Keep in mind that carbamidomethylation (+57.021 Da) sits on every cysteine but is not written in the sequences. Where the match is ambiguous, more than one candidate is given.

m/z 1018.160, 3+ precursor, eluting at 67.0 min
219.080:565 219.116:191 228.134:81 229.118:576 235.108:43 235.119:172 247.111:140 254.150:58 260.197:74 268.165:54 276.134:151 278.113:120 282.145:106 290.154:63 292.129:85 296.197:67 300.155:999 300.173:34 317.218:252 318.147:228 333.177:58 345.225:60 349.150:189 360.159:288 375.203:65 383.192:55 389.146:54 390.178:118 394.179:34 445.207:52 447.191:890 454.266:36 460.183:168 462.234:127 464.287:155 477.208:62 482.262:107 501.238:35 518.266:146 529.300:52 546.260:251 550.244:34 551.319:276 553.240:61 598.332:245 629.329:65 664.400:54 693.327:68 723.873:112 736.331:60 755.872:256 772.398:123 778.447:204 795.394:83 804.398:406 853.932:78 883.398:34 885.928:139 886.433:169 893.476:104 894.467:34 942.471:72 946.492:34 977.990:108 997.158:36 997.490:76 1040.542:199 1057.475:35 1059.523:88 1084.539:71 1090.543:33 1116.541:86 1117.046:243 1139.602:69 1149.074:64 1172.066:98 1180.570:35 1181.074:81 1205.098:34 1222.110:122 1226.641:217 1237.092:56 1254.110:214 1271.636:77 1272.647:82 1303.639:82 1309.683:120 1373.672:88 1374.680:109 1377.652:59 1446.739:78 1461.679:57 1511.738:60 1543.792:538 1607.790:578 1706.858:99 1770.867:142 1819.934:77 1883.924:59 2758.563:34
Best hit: DIAM[+15.9949]VFQNYALYPHM[+15.9949]SVFDNISFGLK
Posterior probability: 99%
Modified residues: oxidation on M4 and oxidation on M15 | Elemental formula: C141H206N32O40S2 | Intensity explained: 83% | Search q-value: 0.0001 | Protein match: Sugar-binding transport ATP-binding protein (COPRO5265_0369, B5Y7I8) | Position in protein: 76-101 | Species: Coprothermobacter proteolyticus | Measured neutral mass: 3051.458 Da | Residues whose order the peaks leave open: D1-I2, L25-K26
Ions assigned:
| m/z | ion |
|---|---|
| 260.197 | y2 |
| 317.218 | y3 |
| 464.287 | y4 |
| 551.319 | y5 |
| 664.400 | y6 |
| 778.447 | y7 |
| 893.476 | y8 |
| 1040.542 | y9 |
| 1139.602 | y10 |
| 1226.641 | y11 |
| 1373.672 | y12 |
| 755.872 | y13++ |
| 1607.790 | y14 |
| 804.398 | y14++ |
| 1770.867 | y15 |
| 885.928 | y15++ |
| 1883.924 | y16 |
| 942.471 | y16++ |
| 977.990 | y17++ |
| 1059.523 | y18++ |
| 1116.541 | y19++ |
| 1180.570 | y20++ |
| 1254.110 | y21++ |
| 1303.639 | y22++ |
| 229.118 | b2 |
| 300.155 | b3 |
| 447.191 | b4 |
| 546.260 | b5 |
| 693.327 | b6 |
| 1309.683 | y12-CH4SO |
| 1446.739 | y13-CH4SO |
| 723.873 | y13-CH4SO++ |
| 1543.792 | y14-CH4SO |
| 772.398 | y14-CH4SO++ |
| 795.394 | y14-H2O++ |
| 1706.858 | y15-CH4SO |
| 853.932 | y15-CH4SO++ |
| 1819.934 | y16-CH4SO |
| 1084.539 | y19-CH4SO++ |
| 1172.066 | y20-NH3++ |
| 1222.110 | y21-CH4SO++ |
| 1271.636 | y22-CH4SO++ |
| 282.145 | b3-H2O |
| 383.192 | b4-CH4SO |
| 482.262 | b5-CH4SO |
| 629.329 | b6-CH4SO |
| 518.266 | a5 |
| 219.080 | internal-AM[+15.9949] |
| 219.116 | internal-M[+15.9949]V-CO |
| 228.134 | internal-NI |
| 235.108 | internal-YA |
| 235.119 | internal-PH |
| 247.111 | internal-M[+15.9949]V |
| 276.134 | internal-FQ |
| 278.113 | internal-NY |
| 292.129 | internal-SFG |
| 318.147 | internal-AM[+15.9949]V |
| 349.150 | internal-NYA |
| 375.203 | internal-VFQ |
| 390.178 | internal-FQN |
| 394.179 | internal-M[+15.9949]VF |
| 462.234 | internal-NYAL |
| 477.208 | internal-QNYA |
| 553.240 | internal-FQNY |
| 886.433 | y15++ isotope |
| 1181.074 | y20++ isotope |
| 1374.680 | y12 isotope |

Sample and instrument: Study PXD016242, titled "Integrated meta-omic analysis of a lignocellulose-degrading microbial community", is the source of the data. Conditions of this sample: organism: SEM1b microbial consortium (Ruminiclostridium thermocellum, Coprothermobacter proteolyticus, Methanothermobacter thermautotrophicus and others); material: cells from culture; medium: spruce cellulose medium; time: 23 h. Digested with trypsin. Setup: Q Exactive, HCD.